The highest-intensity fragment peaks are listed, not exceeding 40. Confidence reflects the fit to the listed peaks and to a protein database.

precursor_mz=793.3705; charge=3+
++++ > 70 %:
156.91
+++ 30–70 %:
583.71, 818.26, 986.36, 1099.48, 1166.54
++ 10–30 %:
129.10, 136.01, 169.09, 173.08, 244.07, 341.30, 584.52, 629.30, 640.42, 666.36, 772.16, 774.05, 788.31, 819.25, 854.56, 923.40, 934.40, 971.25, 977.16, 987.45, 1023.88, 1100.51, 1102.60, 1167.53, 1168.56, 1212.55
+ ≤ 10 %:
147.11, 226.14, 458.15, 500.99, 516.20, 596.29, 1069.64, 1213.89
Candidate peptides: {"[+42.0106]-MDYTHQPALIPCGQDKYMPK": "99%"}
PTMs: acetylation on the N-terminus
Chemical formula: C105H160N26O31S3
Matched intensity: 53%
Bond coverage: 8 of 19
Observed mass: 2377.090 Da
Order not fixed by the main ion series: M1-Q6, P11-D15, K16-M18
Fragment matches:
129.10  y1-H2O
136.01  imm. Y
147.11  y1
226.14  y2-H2O
244.07  y2
458.15  b7++
583.71  y10++
640.42  y11++
666.36  y5
818.26  b6
819.25  b6 M+1
986.36  b8
987.45  b8 M+1
1099.48  b9
1100.51  b9 M+1
1166.54  y10
1167.53  y10 M+1
1212.55  b10

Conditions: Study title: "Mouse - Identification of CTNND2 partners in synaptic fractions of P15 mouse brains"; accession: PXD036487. The sample was obtained from Mus musculus. Enzymatic digestion was performed using trypsin. How were the spectra acquired? On Orbitrap Fusion, using HCD. The fragment scans are low resolution (about ±0.5 m/z).